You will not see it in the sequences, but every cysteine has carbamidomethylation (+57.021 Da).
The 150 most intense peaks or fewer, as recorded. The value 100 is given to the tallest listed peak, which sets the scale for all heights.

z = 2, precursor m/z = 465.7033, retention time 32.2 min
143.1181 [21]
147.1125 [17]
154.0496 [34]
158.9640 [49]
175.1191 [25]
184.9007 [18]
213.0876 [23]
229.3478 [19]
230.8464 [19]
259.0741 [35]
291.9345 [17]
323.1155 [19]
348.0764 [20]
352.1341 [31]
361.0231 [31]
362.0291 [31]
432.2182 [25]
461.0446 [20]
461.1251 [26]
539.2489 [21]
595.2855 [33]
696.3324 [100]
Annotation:
y1: 175.1191
y3: 432.2182
y4: 595.2855
y5: 696.3324
Sequences that fit:
1. SM(+15.99)TYQER (confidence 0.99)
Mods: oxidation on M2
Theoretical neutral mass: 929.3913 Da
Error: +0.8 ppm
Explained intensity: 29%
Bond coverage: 4 of 6
Protein match: Signal recognition particle protein (srp54, Q6ML93)
Position in protein: 388-394
Species: Bdellovibrio bacteriovorus
Measured neutral mass: 929.392 Da

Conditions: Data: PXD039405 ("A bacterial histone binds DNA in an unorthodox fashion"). Protein cleavage by trypsin. MS2 fragmentation method: HCD.